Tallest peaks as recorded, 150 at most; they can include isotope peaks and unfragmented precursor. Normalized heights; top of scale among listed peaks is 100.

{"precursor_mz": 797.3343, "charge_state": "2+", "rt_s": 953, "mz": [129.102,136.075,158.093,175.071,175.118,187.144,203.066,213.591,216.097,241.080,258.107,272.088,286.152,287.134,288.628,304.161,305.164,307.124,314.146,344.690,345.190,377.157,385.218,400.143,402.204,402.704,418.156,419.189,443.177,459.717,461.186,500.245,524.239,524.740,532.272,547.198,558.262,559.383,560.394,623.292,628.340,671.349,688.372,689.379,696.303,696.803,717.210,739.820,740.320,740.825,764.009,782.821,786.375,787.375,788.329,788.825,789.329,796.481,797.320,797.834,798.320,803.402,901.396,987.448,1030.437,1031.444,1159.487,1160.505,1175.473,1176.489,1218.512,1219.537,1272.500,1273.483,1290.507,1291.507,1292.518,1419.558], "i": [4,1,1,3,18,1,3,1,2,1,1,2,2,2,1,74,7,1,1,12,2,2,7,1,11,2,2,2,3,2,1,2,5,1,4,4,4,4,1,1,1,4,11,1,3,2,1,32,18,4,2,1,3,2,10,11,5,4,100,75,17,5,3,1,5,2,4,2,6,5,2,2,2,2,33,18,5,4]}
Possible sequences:
1) DSSQEEDDIRDER (confidence 98%)
Modifications: none
Molecular formula: C60H96N20O31
Precursor error: -0.6 ppm
Matched intensity: 58%
Cleavages seen: 10 of 12
Protein match: Zinc finger protein 711 (ZNF711, Q9Y462)
Observed mass: 1592.654 Da
Peak annotations:
- 158.093: y1-NH3
- 175.071: a2
- 175.118: y1
- 203.066: b2
- 216.097: internal-SQ
- 258.107: internal-QE
- 272.088: b3-H2O
- 286.152: y2-H2O
- 287.134: y2-NH3
- 304.161: y2
- 305.164: y2 13C
- 385.218: internal-DIR
- 400.143: b4-H2O
- 402.204: y6++
- 402.704: y6++ 13C
- 418.156: b4
- 419.189: y3
- 459.717: y7++
- 500.245: internal-DDIR
- 524.239: y8++
- 524.740: y8++ 13C
- 547.198: b5
- 558.262: y4-NH3
- 671.349: y5-NH3
- 688.372: y5
- 689.379: y5 13C
- 696.303: y11++
- 696.803: y11++ 13C
- 739.820: y12++
- 740.320: y12++ 13C
- 740.825: y12++ 13C2
- 786.375: y6-NH3
- 787.375: y6-NH3 13C
- 788.329: p-H2O++
- 788.825: p-NH3++
- 789.329: p-NH3++ 13C
- 803.402: y6
- 901.396: y7-NH3
- 1030.437: y8-NH3
- 1031.444: y8-NH3 13C
- 1159.487: y9-NH3
- 1175.473: b10
- 1272.500: b11-H2O
- 1273.483: b11-NH3
- 1290.507: b11
- 1291.507: b11 13C
- 1292.518: b11 13C2
- 1419.558: b12

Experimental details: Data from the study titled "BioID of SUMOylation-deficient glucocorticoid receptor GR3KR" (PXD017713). Origin (species): Homo sapiens. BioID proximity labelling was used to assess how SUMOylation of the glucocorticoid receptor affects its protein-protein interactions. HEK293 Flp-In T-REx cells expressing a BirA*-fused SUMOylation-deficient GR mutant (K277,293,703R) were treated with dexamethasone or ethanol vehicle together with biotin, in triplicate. Sample details: strain: Flp-In 293 T-REx; material: cells; genotype: BirA*-GR3KR SUMOylation-deficient glucocorticoid receptor (K277,293,703R), tetracycline-inducible; treatment: dexamethasone; time: 6 h; extract: Strep-Tactin biotin pull-down. The digestion used trypsin. MS/MS on LTQ Orbitrap Elite, fragmentation by HCD.